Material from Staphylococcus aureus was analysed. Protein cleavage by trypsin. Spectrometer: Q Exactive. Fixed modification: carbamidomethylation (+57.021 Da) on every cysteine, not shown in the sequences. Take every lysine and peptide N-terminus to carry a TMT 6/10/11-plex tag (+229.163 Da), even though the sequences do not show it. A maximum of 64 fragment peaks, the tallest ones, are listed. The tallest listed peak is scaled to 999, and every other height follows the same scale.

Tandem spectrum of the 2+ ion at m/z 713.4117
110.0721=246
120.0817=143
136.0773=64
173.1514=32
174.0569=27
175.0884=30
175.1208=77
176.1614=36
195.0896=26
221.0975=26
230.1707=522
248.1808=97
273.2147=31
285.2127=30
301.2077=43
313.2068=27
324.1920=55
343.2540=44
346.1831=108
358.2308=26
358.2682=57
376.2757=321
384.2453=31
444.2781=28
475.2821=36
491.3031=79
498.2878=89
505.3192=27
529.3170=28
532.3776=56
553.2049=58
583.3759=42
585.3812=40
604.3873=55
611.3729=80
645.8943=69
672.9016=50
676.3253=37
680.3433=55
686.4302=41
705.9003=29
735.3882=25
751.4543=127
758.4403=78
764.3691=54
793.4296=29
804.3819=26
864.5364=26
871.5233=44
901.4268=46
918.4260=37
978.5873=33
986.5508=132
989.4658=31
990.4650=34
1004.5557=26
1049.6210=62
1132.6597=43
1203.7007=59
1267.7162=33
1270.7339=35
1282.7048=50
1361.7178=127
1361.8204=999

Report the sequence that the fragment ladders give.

In neutral form, the 2+ precursor at m/z 713.4117 has a mass of 1424.809 Da.

For the y series, read from the C-terminus and start from water plus a proton (19.018):
y1 376.2757: +357.2579 = K(+229.16)
y2 491.3031: +115.0274 = D
y3 604.3873: +113.0842 = L/I
y4 751.4543: +147.0670 = F
y5 864.5364: +113.0821 = L/I
y6 978.5873: +114.0509 = N
y7 1049.6210: +71.0337 = A
Spacing between the final y ion and MH+: 376.20 = M(+15.99) with the terminal +229.16

Sequence matched: M[+15.9949]ANIFIDK (theoretical mass 1424.810 Da). Telling L from I takes more than these masses.

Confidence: almost certain, 99%
Labelled peaks: 120.0817: imm(F) | 230.1707: tag ion | 358.2682: y1-H2O | 376.2757: y1 | 384.2453: b2-CH4SO | 491.3031: y2 | 498.2878: b3-CH4SO | 604.3873: y3 | 611.3729: b4-CH4SO | 751.4543: y4 | 758.4403: b5-CH4SO | 864.5364: y5 | 871.5233: b6-CH4SO | 978.5873: y6 | 986.5508: b7-CH4SO | 1049.6210: y7